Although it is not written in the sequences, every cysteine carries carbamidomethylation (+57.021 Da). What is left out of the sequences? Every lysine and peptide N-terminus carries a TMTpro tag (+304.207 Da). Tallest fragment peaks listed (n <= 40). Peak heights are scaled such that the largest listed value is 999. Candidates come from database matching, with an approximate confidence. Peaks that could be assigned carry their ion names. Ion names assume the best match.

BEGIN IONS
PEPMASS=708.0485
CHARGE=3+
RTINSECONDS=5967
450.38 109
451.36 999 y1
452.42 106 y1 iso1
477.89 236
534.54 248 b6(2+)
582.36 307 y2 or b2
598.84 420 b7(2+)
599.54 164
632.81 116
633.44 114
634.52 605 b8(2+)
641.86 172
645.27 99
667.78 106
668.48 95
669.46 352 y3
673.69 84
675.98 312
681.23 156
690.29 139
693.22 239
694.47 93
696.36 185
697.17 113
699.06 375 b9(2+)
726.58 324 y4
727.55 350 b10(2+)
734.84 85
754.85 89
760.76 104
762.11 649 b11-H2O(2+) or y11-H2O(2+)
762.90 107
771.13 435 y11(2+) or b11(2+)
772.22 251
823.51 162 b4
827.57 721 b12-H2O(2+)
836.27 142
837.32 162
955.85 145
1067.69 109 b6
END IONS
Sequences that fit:
* YNLQMLEAEGSMK [99%]
Monoisotopic mass: 2121.1095 Da | Bonds covered: 7 of 12 | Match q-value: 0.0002 | Protein match: FAD synthase (FLAD1, Q8NFF5) | Protein positions: 456-468 | Measured neutral mass: 2121.124 Da

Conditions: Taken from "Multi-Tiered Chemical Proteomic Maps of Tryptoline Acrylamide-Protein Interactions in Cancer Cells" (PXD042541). Sample from Homo sapiens. Recorded for this sample: strain: Ramos; material: cells. Cleaved with trypsin. Peptides were fragmented with CID. Fragment masses are of low resolution, good to about 0.5 m/z.